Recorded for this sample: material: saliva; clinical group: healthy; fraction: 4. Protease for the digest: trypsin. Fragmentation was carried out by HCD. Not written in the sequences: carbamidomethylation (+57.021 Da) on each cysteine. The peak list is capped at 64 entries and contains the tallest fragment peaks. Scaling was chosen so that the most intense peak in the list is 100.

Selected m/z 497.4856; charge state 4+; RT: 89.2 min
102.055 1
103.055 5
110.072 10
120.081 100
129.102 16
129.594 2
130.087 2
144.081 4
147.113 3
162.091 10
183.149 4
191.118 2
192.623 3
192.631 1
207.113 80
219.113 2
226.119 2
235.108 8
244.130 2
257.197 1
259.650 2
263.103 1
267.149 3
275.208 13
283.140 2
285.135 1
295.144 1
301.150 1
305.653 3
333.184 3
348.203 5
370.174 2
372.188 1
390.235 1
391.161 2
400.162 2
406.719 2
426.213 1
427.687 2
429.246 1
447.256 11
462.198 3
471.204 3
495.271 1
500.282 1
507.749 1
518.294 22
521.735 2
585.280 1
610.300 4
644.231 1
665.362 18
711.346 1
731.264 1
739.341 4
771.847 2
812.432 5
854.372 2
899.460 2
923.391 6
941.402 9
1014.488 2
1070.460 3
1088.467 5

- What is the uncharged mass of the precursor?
  Take the m/z, subtract 1.00728, multiply what remains by 4, and you get 1985.913 Da.

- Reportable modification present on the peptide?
  Yes - deamidation on N9.

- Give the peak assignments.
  [(147.113, "y1 +K"), (275.208, "y2 +K"), (390.235, "y3 +D"), (447.256, "y4 +G"), (518.294, "y5 +A"), (259.650, "y5++"), (665.362, "y6 +F"), (333.184, "y6++"), (812.432, "y7 +F"), (406.719, "y7++"), (899.460, "y8 +S"), (1014.488, "y9 +N(deam)"), (507.749, "y9++"), (771.847, "y13++"), (235.108, "b2 +SF"), (1088.467, "b9"), (129.102, "y1-H2O"), (130.087, "y1-NH3"), (257.197, "y2-H2O"), (129.594, "y2-NH3++"), (429.246, "y4-H2O"), (500.282, "y5-H2O"), (1070.460, "b9-H2O"), (207.113, "a2"), (191.118, "internal FA-CO"), (219.113, "internal FA"), (244.130, "internal DK"), (263.103, "internal FD"), (267.149, "internal FF-CO"), (285.135, "internal HF"), (295.144, "internal FF"), (301.150, "internal GDK"), (348.203, "internal PLH"), (372.188, "internal AGDK"), (391.161, "internal FAGD"), (400.162, "internal HFD"), (495.271, "internal FPLH"), (610.300, "internal PLHFD"), (739.341, "internal PLHFDE"), (102.055, "imm E"), (110.072, "imm H"), (120.081, "imm F")]

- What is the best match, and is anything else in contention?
  SFPLHFDEN(deam)SFFAGDKK, probability 99%

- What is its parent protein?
  ERO1-like protein alpha (ERO1A, Q96HE7), residues 353 to 369.

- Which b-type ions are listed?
  b2 and b9.

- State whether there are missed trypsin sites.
  1 found, after K16.